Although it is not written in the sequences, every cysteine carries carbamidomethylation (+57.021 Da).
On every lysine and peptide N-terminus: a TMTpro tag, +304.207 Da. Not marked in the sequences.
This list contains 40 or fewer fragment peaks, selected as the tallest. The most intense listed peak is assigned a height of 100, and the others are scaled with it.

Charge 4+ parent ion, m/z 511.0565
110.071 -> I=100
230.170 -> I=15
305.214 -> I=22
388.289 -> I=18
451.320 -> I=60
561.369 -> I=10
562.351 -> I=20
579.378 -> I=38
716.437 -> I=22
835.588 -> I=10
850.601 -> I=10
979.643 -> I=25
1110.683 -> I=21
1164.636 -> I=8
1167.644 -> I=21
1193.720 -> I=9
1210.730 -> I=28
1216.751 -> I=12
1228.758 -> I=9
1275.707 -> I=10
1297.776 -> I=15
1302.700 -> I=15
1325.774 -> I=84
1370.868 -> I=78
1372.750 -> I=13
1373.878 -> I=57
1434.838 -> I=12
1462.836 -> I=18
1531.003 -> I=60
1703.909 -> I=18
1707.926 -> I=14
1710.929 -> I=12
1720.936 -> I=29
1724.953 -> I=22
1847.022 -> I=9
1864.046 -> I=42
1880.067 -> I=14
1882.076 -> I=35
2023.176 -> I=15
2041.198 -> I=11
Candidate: LKEMTNHQK
Assignment confidence: near certain, 99%
Other contenders: none
Chemical formula: C71[13C]21H156N18[15N]6O24S | Theoretical neutral mass: 2040.1972 Da | Precursor error: -0.1 ppm | Matched intensity: 46% | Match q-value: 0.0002 | Source protein: Kinesin-1 heavy chain (Kif5b, Q2PQA9) | Neutral mass: 2040.197 Da | Residues whose order the peaks leave open: L1-K2, T5-N6
Marked peaks:
ion	m/z
y1	451.320
y2	579.378
y3	716.437
b2	850.601
b3	979.643
b4	1110.683
b6	1325.774
b7	1462.836
y2-H2O	561.369
y2-NH3	562.351
b5-H2O	1193.720
a6	1297.776
a7	1434.838
precursor	2041.198
imm H	110.071
intact tag	305.214

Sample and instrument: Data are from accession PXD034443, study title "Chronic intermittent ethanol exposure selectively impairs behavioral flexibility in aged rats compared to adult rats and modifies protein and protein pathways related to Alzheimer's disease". The sample material stems from Rattus norvegicus. Peptides were produced with trypsin as the protease. Mass spectrometer: Q Exactive HF.